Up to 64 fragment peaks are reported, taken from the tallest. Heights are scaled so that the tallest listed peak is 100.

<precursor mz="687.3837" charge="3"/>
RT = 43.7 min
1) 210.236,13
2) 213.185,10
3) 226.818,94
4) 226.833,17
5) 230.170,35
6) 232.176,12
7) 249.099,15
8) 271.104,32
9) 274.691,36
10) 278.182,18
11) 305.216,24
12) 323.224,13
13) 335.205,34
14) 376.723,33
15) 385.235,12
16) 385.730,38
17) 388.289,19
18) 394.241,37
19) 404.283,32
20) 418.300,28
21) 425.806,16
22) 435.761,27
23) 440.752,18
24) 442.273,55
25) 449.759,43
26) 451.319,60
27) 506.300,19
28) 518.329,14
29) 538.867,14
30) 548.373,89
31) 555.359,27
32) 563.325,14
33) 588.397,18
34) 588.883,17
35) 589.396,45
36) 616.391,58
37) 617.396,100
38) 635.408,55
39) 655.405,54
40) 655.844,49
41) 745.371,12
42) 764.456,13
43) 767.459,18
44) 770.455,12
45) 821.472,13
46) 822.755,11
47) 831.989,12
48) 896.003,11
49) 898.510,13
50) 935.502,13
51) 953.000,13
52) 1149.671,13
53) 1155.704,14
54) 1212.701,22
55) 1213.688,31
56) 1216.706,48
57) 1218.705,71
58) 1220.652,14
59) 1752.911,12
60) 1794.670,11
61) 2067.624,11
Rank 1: [TMTpro]-HLNTQLNNGESPK[TMTpro]
Posterior probability: 99%
Modified residues: a TMTpro tag on the N-terminus and a TMTpro tag on K13; Intensity explained: 42%; Cleavages seen: 12 of 12; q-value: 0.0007; Precursor neutral mass: 2059.129 Da
Interpreted peaks:
1) 210.236,13 <n/a>
2) 213.185,10 <n/a>
3) 226.818,94 <n/a>
4) 226.833,17 <n/a>
5) 230.170,35 <n/a>
6) 232.176,12 <n/a>
7) 249.099,15 <n/a>
8) 271.104,32 <n/a>
9) 274.691,36 <y2++>
10) 278.182,18 <b2++>
11) 305.216,24 <cleaved tag>
12) 323.224,13 <n/a>
13) 335.205,34 <b3++>
14) 376.723,33 <b4-H2O++>
15) 385.235,12 <n/a>
16) 385.730,38 <b4++>
17) 388.289,19 <n/a>
18) 394.241,37 <n/a>
19) 404.283,32 <n/a>
20) 418.300,28 <n/a>
21) 425.806,16 <n/a>
22) 435.761,27 <n/a>
23) 440.752,18 <b5-H2O++>
24) 442.273,55 <b1>
25) 449.759,43 <b5++>
26) 451.319,60 <y1>
27) 506.300,19 <b6++>
28) 518.329,14 <n/a>
29) 538.867,14 <n/a>
30) 548.373,89 <y2>
31) 555.359,27 <b2>
32) 563.325,14 <b7++>
33) 588.397,18 <n/a>
34) 588.883,17 <n/a>
35) 589.396,45 <n/a>
36) 616.391,58 <n/a>
37) 617.396,100 <y3-H2O>
38) 635.408,55 <y3>
39) 655.405,54 <n/a>
40) 655.844,49 <n/a>
41) 745.371,12 <n/a>
42) 764.456,13 <y4>
43) 767.459,18 <n/a>
44) 770.455,12 <b4>
45) 821.472,13 <y5>
46) 822.755,11 <n/a>
47) 831.989,12 <n/a>
48) 896.003,11 <n/a>
49) 898.510,13 <b5>
50) 935.502,13 <y6>
51) 953.000,13 <n/a>
52) 1149.671,13 <n/a>
53) 1155.704,14 <n/a>
54) 1212.701,22 <n/a>
55) 1213.688,31 <n/a>
56) 1216.706,48 <n/a>
57) 1218.705,71 <n/a>
58) 1220.652,14 <n/a>
59) 1752.911,12 <n/a>
60) 1794.670,11 <n/a>
61) 2067.624,11 <n/a>

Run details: The peptides result from digestion with trypsin. Which instrument? Orbitrap Fusion Lumos.